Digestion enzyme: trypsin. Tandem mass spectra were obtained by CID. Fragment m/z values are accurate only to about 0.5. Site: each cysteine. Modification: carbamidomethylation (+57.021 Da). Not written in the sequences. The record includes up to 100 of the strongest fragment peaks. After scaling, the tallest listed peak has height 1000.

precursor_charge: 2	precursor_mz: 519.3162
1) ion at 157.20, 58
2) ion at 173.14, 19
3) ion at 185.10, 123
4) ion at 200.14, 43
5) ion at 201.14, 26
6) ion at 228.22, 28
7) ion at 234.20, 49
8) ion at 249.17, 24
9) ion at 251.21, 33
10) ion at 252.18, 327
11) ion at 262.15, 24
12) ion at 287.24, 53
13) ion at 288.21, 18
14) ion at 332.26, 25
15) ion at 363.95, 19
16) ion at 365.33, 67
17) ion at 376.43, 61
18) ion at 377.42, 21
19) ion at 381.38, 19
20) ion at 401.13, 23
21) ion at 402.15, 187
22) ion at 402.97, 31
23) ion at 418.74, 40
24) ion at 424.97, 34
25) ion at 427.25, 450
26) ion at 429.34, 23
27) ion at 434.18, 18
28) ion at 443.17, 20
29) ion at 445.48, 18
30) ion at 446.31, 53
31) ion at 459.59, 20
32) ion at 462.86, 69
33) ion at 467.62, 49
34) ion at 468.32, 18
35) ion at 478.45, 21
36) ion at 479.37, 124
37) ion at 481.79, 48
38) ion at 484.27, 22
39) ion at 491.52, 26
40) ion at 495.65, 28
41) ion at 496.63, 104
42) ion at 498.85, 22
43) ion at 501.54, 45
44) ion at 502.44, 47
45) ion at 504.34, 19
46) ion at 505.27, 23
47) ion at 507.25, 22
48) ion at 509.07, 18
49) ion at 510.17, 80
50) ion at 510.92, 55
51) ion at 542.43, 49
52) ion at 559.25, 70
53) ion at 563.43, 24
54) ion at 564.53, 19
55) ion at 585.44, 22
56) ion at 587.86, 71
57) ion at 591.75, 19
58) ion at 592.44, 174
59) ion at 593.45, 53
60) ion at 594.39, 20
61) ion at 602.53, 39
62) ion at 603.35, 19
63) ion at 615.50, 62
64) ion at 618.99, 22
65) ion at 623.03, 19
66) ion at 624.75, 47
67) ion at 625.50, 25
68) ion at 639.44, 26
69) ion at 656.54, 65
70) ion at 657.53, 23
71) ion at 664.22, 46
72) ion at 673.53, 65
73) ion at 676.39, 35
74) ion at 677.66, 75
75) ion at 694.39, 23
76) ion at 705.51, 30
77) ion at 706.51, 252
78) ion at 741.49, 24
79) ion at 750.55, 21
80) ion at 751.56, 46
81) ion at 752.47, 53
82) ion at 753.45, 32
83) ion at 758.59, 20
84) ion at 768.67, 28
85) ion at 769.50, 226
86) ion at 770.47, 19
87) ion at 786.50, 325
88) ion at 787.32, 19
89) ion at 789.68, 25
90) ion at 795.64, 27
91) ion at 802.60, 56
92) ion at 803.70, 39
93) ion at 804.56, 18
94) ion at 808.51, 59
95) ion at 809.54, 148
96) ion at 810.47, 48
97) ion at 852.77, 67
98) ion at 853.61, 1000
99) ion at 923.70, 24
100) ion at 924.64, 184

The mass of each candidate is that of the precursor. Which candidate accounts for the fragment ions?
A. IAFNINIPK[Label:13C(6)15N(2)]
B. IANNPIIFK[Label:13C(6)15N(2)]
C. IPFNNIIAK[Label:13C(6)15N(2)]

A
The b and y ions that match come to 15 for A, 8 for B and 2 for C.

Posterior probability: 99%
Fragment assignments: a2 (157.20); b2 (185.10); y2-18 (234.20); y2 (252.18); b3 (332.26); y3 (365.33); y7^2+ (427.25); b4-17 (429.34); b4 (446.31); y4 (479.37); precursor-18^2+ (510.17); b5-17 (542.43); y5 (592.44); y5 iso1 (593.45); b6 (673.53); y6 (706.51); b7-17 (769.50); b7-17 iso1 (770.47); b7 (786.50); b7 iso1 (787.32); y7 (853.61); y8 (924.64)